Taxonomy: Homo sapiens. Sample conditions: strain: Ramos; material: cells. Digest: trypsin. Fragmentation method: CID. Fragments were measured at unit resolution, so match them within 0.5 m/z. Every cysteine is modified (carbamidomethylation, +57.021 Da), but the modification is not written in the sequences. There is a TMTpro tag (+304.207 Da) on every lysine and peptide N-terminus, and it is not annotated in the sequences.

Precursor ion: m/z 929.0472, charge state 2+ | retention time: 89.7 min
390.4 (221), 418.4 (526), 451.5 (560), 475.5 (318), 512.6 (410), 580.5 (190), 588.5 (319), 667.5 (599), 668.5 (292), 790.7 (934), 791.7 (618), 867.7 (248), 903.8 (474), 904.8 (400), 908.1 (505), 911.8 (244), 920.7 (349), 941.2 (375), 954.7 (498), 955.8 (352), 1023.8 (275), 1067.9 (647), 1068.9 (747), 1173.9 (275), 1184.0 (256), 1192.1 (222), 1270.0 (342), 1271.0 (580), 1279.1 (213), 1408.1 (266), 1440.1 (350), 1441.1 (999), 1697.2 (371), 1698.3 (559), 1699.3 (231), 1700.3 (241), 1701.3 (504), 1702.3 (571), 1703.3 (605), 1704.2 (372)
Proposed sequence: IGISDISSLSEK, 0.99
Molecular formula: C69[13C]14H143N15[15N]4O27 | Calculated mass: 1856.0752 Da | Mass error: +2.5 ppm | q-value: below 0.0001 | Protein: Telomere-associated protein RIF1 (RIF1, Q5UIP0) | Location: 1700-1711 | Measured neutral mass: 1856.080 Da
Fragment ions:
* 790.7 = b5
* 1067.9 = y7
* 791.7 = b5 isotope
* 667.5 = y3
* 451.5 = y1
* 418.4 = b1
* 954.7 = y6
* 903.8 = b6
* 955.8 = y6 isotope
* 1440.1 = y11
* 1270.0 = y9
* 588.5 = b3
* 475.5 = b2
* 668.5 = y3 isotope
* 1173.9 = b9-17
* 867.7 = y5
* 390.4 = a1
* 580.5 = y2